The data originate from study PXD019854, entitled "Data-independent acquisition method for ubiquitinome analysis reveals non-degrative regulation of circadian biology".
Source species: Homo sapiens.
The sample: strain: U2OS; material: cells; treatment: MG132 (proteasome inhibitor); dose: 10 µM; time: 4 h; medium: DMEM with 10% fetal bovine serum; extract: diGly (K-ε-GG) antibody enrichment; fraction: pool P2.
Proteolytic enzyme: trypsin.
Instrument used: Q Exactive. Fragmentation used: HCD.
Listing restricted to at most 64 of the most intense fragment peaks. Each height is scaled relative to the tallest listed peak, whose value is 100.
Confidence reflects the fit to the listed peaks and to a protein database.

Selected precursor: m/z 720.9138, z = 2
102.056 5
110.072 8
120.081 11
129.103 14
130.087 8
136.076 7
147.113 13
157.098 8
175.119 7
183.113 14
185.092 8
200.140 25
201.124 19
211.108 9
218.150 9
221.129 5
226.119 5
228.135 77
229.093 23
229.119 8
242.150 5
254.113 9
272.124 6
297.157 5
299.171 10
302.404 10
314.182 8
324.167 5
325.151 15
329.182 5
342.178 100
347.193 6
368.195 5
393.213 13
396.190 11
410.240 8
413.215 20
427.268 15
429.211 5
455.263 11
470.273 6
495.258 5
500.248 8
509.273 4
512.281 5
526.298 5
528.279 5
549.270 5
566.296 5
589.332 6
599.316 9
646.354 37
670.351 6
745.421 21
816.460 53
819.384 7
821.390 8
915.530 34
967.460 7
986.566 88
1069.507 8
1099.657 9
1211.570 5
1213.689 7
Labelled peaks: 102.056 Imm-E | 129.103 y1-H2O | 130.087 y1-NH3 | 147.113 y1 | 157.098 internal VG | 200.140 a2 | 201.124 y2-NH3 | 211.108 b2-NH3 | 218.150 y2 | 228.135 b2 | 229.093 internal NN | 242.150 internal AVA | 299.171 internal NIA | 314.182 a3 | 324.167 b3-H2O | 325.151 b3-NH3 | 329.182 y3-H2O | 342.178 b3 | 347.193 y3 | 413.215 internal NNIA | 427.268 a4 | 429.211 internal GK[GG]E | 455.263 b4 | 470.273 internal AVGK[GG] | 500.248 internal GK[GG]EA | 509.273 b5-NH3 | 526.298 b5 | 528.279 internal VGK[GG]E | 589.332 y4 | 646.354 y5 | 745.421 y6 | 816.460 y7 | 915.530 y8 | 986.566 y9 | 1099.657 y10 | 1213.689 y11
Proposed sequence: INNIAVAVGK[GG]EAK, probability 99%
Precursor error: +2.4 ppm
Cleavages seen: 11 of 12
From protein: Integral membrane protein GPR180 (GPR180, Q86V85)
Order taken from the database: I1-N2